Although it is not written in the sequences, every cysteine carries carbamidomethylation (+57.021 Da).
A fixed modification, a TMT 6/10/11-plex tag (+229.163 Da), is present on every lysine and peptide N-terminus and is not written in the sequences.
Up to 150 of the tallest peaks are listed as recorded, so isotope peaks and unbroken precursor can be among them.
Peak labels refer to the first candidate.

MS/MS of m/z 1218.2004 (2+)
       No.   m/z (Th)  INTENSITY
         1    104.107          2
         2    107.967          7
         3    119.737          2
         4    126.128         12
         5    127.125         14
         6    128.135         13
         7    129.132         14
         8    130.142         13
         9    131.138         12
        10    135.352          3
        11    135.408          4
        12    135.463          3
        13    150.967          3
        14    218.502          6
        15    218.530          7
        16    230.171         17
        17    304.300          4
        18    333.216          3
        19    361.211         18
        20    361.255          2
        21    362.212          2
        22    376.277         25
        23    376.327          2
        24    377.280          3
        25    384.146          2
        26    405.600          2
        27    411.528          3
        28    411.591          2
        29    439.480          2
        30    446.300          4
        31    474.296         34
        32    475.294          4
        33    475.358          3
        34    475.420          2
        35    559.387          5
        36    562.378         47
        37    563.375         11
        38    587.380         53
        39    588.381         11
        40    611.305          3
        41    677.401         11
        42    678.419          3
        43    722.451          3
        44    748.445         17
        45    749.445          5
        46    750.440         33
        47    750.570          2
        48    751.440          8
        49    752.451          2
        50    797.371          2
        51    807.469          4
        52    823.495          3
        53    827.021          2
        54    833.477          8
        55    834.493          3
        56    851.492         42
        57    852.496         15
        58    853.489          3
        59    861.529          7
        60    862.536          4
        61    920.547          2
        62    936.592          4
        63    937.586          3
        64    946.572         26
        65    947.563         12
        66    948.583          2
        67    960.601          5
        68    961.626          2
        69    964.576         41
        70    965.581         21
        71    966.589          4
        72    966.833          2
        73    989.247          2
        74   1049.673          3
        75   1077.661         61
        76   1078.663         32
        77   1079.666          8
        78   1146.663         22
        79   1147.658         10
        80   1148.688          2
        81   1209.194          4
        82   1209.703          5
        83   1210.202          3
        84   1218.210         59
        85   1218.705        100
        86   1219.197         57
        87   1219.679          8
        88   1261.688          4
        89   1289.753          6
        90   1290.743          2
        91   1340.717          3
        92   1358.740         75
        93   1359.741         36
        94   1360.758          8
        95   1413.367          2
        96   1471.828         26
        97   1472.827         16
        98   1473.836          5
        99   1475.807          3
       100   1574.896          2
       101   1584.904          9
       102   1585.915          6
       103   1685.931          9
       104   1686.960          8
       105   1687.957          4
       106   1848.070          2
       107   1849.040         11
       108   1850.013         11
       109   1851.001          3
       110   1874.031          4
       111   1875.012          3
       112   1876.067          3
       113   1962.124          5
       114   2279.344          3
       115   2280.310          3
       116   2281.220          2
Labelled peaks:
y1	376.277
y3	562.378
y4	677.401
y5	748.445
y6	861.529
y7	960.601
y9	1146.663
y10	1261.688
y11	1358.740
y12	1471.828
y13	1584.904
y14	1685.931
y15	1849.040
y16	1962.124
b1	361.211
b2	474.296
b3	587.380
b4	750.440
b5	851.492
b6	964.576
b7	1077.661
b9	1289.753
b11	1475.807
b12	1574.896
b15	1874.031
y11-H2O	1340.717
b5-H2O	833.477
b6-H2O	946.572
a1	333.216
a2	446.300
a3	559.387
a4	722.451
a5	823.495
a7	1049.673
parent-H2O++	1209.194
int(PDGEVI)	611.305
cleaved tag	230.171
reporter	126.128
reporter	127.125
reporter	128.135
reporter	129.132
reporter	130.142
reporter	131.138
b1 isotope	362.212
y1 isotope	377.280
b3 isotope	588.381
y5 isotope	749.445
b4 isotope	751.440
b5 isotope	852.496
y6 isotope	862.536
b6 isotope	965.581
b6 2nd isotope	966.589
b7 isotope	1078.663
b7 2nd isotope	1079.666
y9 isotope	1147.658
parent-H2O++ isotope	1209.703
parent-H2O++ 2nd isotope	1210.202
y11 isotope	1359.741
y12 isotope	1472.827
y12 2nd isotope	1473.836
y13 isotope	1585.915
Candidate peptides:
1. MLIYTILPDGEVIADSVK (confidence 99%)
PTMs: only the fixed ones
Formula: C106[13C]8H189N21[15N]2O32S
Theoretical neutral mass: 2434.3799 Da
Error: +2.6 ppm
Order taken from the database: G10-E11, S16-V17

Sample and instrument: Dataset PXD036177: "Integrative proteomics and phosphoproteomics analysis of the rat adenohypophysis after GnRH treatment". In terms of species, the sample is from Rattus norvegicus. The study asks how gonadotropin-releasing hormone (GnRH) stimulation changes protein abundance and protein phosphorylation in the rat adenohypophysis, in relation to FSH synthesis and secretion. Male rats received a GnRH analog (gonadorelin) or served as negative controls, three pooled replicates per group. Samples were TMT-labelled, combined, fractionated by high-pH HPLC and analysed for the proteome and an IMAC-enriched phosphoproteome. The sample: material: adenohypophysis; multiplexed conditions: negative control and GnRH (gonadorelin) treated. Protease used: trypsin. MS2 spectra: HCD, acquired on Q Exactive HF.